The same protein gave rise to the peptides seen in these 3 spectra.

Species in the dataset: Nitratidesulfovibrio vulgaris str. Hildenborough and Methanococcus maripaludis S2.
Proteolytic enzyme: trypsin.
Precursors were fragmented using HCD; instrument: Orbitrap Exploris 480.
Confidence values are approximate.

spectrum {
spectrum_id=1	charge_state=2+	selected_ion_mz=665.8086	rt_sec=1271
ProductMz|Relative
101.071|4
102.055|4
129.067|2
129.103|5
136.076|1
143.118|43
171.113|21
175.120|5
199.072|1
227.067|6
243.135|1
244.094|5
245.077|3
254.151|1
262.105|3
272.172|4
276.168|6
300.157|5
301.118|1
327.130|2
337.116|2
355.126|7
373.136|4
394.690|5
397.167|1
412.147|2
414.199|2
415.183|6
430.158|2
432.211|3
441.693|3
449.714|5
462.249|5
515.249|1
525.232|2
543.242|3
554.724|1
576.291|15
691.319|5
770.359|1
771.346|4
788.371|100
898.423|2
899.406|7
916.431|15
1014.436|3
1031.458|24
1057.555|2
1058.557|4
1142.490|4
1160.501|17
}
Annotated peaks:
ion	m/z
Q immonium	101.071
E immonium	102.055
a2	143.118
b2	171.113
y1	175.120
int(ED-H2O)	227.067
int(IE)	243.135
int(DQ)	244.094
int(ED)	245.077
y2	276.168
b3	300.157
int(PDN)	327.130
int(EDQ-H2O)	355.126
int(EDQ)	373.136
y6(2+)	394.690
b4	415.183
y7-H2O(2+)	449.714
y3	462.249
a5	515.249
b5-H2O	525.232
b5	543.242
y4	576.291
y5	691.319
y6-H2O	770.359
y6-NH3	771.346
y6	788.371
y7-H2O	898.423
y7-NH3	899.406
y7	916.431
y8-NH3	1014.436
y8	1031.458
y9-H2O	1142.490
y9	1160.501
Proposed peptide: GIEDQPDNWTR
Estimated confidence: high

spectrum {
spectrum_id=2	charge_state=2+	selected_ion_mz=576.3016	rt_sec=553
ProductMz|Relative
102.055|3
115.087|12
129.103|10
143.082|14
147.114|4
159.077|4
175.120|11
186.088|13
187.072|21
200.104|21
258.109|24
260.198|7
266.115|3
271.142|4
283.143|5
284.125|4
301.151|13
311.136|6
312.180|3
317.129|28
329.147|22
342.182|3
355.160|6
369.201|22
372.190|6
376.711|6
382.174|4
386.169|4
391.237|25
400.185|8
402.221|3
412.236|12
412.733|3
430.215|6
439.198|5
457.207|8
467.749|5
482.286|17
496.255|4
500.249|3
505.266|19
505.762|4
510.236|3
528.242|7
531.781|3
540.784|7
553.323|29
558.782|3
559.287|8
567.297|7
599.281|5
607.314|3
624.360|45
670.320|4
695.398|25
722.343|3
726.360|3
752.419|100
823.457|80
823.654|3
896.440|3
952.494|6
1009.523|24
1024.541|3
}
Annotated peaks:
ion	m/z
E immonium	102.055
a2	115.087
b2	143.082
int(GE-CO)	159.077
y1	175.120
int(GE)	187.072
b3	200.104
int(AGE)	258.109
int(AGAA)	271.142
a4	301.151
b4-H2O	311.136
y2	312.180
b4	329.147
y3	369.201
a5	372.190
y8(2+)	376.711
b5-H2O	382.174
b5	400.185
y9(2+)	412.236
b6-H2O	439.198
b6	457.207
y10-H2O(2+)	467.749
y4	482.286
y11-H2O(2+)	496.255
a7	500.249
y11(2+)	505.266
b7-H2O	510.236
b7	528.242
y12-H2O(2+)	531.781
y12(2+)	540.784
y5	553.323
parent-H2O(2+)	567.297
b8	599.281
y6	624.360
b9	670.320
y7	695.398
y8	752.419
y9	823.457
y10	952.494
y11	1009.523
Proposed peptide: AAGEAGAAAIGHR
Estimated confidence: high

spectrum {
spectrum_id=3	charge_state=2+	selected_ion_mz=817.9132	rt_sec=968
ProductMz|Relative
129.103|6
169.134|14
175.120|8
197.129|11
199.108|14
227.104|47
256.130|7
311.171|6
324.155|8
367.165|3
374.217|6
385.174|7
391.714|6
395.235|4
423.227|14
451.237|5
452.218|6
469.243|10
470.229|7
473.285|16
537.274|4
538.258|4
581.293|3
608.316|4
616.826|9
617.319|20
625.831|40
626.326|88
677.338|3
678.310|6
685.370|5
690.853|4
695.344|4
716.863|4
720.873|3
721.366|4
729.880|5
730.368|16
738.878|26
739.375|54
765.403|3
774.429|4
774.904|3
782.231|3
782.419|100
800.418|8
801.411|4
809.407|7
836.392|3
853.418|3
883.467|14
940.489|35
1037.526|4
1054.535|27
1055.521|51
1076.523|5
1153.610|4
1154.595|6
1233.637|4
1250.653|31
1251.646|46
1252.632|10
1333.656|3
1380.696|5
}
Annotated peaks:
ion	m/z
int(PV-CO)	169.134
y1	175.120
int(PV)	197.129
int(TP)	199.108
int(PE)	227.104
b3	256.130
int(PVN)	311.171
int(PEP)	324.155
b4-H2O	367.165
y3	374.217
b4	385.174
int(PEPV)	423.227
int(PVNGT)	469.243
y4	473.285
b6	581.293
y12-H2O(2+)	616.826
y12-NH3(2+)	617.319
y12(2+)	625.831
b7-NH3	678.310
y6	685.370
b7	695.344
y14-H2O(2+)	729.880
y14-NH3(2+)	730.368
y14(2+)	738.878
y7	782.419
parent-NH3(2+)	809.407
y8	883.467
y9	940.489
y10	1054.535
y11	1153.610
y12-NH3	1233.637
y12	1250.653
y12+i	1251.646
Proposed peptide: SAPEPVNGTPPDVAQR
Estimated confidence: high

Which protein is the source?
Bifunctional chorismate mutase/prephenate dehydratase (DVU_0462, Q72EV6, Nitratidesulfovibrio vulgaris).

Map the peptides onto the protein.
SAPEPVNGTPPDVAQR (2-17), AAGEAGAAAIGHR (235-247), GIEDQPDNWTR (261-271).

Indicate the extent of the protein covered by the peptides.
Covered: 40 of 391 residues = 10%.